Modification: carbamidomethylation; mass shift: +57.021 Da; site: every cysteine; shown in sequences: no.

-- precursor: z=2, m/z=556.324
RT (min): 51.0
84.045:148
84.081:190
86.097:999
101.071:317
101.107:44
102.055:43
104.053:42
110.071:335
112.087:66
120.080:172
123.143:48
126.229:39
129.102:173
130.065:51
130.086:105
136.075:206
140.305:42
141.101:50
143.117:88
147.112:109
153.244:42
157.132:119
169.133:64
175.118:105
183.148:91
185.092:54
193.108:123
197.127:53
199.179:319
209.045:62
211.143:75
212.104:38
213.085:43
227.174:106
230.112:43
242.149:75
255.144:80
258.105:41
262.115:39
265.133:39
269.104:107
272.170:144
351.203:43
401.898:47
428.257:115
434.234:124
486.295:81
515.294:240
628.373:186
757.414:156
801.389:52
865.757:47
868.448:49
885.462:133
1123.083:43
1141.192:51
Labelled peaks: imm L/I at 86.097, a2 at 199.179, imm Q at 101.071, y5 at 515.294, y6 at 628.373, y7 at 757.414, imm E-18 at 84.045, y2 at 272.170, y8 at 885.462, y8-18^2 at 434.234, y4 at 428.257, b2 at 227.174, y1 at 175.118, y2-17 at 255.144, internal LQ at 242.149, imm R-17 at 112.087, internal VP-28 at 169.133, internal VP at 197.127, y8-17 at 868.448, imm E at 102.055, internal QE-28 at 230.112, internal QE at 258.105
Potential peptides:
  LLQELSGVPR (99%)
Calculated monoisotopic mass: 1110.6397 Da
Share of listed intensity explained: 56%
Bond coverage: 7 of 9
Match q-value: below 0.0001
Precursor neutral mass: 1110.633 Da

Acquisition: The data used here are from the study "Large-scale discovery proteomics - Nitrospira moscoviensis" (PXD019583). Taxon: Nitrospira moscoviensis. Sample conditions: run type: fraction series; strain: M-1; genome: NZ_CP011801.1; material: cells; medium: NOB mineral salts medium with nitrite; setting: membrane bioreactor, steady state; extract: soluble protein fraction, high pH reversed-phase fractionated; fraction: high pH fraction 6. enzyme=trypsin. Acquired on Q Exactive.